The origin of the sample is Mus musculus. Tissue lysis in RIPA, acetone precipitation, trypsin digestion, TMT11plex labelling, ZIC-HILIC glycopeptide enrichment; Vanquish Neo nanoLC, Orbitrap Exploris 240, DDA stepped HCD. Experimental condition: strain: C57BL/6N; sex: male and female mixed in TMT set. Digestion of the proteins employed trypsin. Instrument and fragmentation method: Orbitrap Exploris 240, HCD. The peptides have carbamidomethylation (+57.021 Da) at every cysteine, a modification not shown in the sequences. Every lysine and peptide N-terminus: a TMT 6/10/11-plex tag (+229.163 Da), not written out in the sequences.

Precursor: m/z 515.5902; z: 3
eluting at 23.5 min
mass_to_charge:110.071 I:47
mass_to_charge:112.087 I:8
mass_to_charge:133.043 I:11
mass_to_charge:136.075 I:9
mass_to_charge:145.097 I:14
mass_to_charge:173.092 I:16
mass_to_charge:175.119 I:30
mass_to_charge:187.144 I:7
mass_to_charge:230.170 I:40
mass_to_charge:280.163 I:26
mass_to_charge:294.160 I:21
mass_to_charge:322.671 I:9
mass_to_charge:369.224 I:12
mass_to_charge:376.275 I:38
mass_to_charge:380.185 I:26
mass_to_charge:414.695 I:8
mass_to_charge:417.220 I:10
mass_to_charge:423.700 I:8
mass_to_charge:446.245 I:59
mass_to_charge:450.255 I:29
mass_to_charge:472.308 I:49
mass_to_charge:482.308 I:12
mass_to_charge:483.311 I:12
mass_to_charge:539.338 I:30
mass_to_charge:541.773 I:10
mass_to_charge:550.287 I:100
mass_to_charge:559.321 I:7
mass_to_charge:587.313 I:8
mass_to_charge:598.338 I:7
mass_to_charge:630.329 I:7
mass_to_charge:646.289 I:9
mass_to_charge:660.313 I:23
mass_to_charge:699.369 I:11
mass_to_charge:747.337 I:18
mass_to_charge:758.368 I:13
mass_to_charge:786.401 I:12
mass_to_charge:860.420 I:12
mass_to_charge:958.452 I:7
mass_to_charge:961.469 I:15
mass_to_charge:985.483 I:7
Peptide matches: {"YGHGDSCYK": 0.99}
Calculated mass: 1543.7495 Da
Precursor error: -0.5 ppm
Protein's organism: Mus musculus
Measured neutral mass: 1543.749 Da
Residues whose order the peaks leave open: Y1-G2
Fragment ions: y1 376.275; y2 539.338; y3 699.369; y4 786.401; y6 958.452; b2 450.255; b3 587.313; b3^2+ 294.160; b4^2+ 322.671; b5^2+ 380.185; b6^2+ 423.700; b6-H2O^2+ 414.695; a3 559.321; imm H 110.071; imm C(cam) 133.043; imm Y 136.075; cleaved tag 230.170